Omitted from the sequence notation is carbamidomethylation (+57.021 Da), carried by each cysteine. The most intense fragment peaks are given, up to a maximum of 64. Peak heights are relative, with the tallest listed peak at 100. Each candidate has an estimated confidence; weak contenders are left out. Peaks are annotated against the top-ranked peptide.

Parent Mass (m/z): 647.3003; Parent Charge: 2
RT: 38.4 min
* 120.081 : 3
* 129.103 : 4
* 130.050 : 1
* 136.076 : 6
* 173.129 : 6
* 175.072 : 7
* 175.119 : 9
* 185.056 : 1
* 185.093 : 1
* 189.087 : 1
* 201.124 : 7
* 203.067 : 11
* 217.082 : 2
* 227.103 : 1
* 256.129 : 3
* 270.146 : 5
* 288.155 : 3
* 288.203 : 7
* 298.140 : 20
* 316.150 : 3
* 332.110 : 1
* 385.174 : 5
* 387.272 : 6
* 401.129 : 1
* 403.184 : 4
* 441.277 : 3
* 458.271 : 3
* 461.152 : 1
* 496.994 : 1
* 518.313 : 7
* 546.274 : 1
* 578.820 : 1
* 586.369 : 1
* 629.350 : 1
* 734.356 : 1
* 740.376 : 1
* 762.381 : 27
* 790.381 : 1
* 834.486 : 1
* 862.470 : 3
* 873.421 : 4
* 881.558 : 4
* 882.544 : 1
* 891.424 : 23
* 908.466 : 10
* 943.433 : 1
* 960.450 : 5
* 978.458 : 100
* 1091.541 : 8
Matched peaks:
- 175.119: y1
- 288.203: y2
- 387.272: y3
- 518.313: y4
- 762.381: y6
- 891.424: y7
- 978.458: y8
- 1091.541: y9
- 546.274: y9 2+
- 203.067: b2
- 316.150: b3
- 403.184: b4
- 629.350: y5-H2O
- 873.421: y7-H2O
- 960.450: y8-H2O
- 185.056: b2-H2O
- 298.140: b3-H2O
- 385.174: b4-H2O
- 175.072: a2
- 288.155: a3
- 173.129: internal-SI-CO
- 189.087: internal-SE-CO
- 201.124: internal-SI
- 217.082: internal-SE
- 332.110: internal-SED
- 461.152: internal-SEDE
Top candidate: DSISEDEMVLR [high, 99%]
Modifications: none | Theoretical neutral mass: 1292.5918 Da | Mass error: -4.5 ppm | Protein's organism: Homo sapiens

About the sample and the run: Derived from Homo sapiens. The proteins had been digested by trypsin. Ion dissociation was performed by HCD.